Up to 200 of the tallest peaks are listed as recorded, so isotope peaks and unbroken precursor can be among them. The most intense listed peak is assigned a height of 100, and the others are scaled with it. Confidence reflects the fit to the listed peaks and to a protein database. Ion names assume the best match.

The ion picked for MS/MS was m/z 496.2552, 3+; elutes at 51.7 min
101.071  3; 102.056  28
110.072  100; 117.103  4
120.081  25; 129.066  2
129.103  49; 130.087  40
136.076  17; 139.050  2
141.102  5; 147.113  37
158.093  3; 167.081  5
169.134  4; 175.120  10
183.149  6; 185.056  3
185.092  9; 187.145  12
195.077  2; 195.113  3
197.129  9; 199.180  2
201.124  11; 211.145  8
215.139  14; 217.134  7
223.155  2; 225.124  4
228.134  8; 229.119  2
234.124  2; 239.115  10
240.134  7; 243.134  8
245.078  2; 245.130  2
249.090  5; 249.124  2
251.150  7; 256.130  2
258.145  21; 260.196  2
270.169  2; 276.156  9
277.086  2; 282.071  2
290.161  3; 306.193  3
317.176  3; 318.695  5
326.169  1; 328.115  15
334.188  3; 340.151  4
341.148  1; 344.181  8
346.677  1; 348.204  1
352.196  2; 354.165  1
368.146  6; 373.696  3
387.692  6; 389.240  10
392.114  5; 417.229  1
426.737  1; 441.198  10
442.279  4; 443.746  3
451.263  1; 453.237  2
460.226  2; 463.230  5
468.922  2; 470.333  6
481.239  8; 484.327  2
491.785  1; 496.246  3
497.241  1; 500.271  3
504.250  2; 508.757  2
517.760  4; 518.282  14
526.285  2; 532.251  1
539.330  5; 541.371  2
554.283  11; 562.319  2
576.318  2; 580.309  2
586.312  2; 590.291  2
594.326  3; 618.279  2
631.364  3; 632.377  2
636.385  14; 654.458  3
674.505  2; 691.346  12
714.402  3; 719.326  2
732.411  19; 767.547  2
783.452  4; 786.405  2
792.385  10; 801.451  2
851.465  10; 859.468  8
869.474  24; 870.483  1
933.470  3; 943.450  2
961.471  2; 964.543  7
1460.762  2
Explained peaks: 110.072 -> imm H, 129.103 -> y1-H2O, 130.087 -> y1-NH3, 147.113 -> y1, 102.056 -> imm E, 869.474 -> y7, 258.145 -> y2-H2O, 732.411 -> y6, 328.115 -> b3-CH4SO, 518.282 -> y4, 691.346 -> b6-CH4SO, 554.283 -> b5-CH4SO, 441.198 -> b4-CH4SO, 389.240 -> y3, 792.385 -> b7-CH4SO, 851.465 -> y7-H2O, 276.156 -> y2, 344.181 -> int. TIE, 481.239 -> int. HTIE, 964.543 -> y8-H2O, 249.090 -> a2, 539.330 -> y9-H2O²⁺, 392.114 -> b3, 500.271 -> y4-H2O, 334.188 -> int. LHT-H2O, 714.402 -> y6-H2O, 631.364 -> y5, 352.196 -> int. LHT, 618.279 -> b5, 277.086 -> b2, 491.785 -> y8²⁺, 326.169 -> int. TIE-H2O, 870.483 -> y7 13C
Likeliest peptide: M(ox)EDILHTIELEK 99%
Calculated monoisotopic mass: 1485.7385 Da
Precursor mass error: +3.5 ppm
Intensity explained: 56%
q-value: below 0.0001
Measured neutral mass: 1485.744 Da

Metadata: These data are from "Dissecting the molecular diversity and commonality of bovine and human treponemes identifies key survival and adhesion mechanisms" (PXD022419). Sample conditions: material: cell pellet. The protease here was trypsin. Mass spectrometer used: Q Exactive.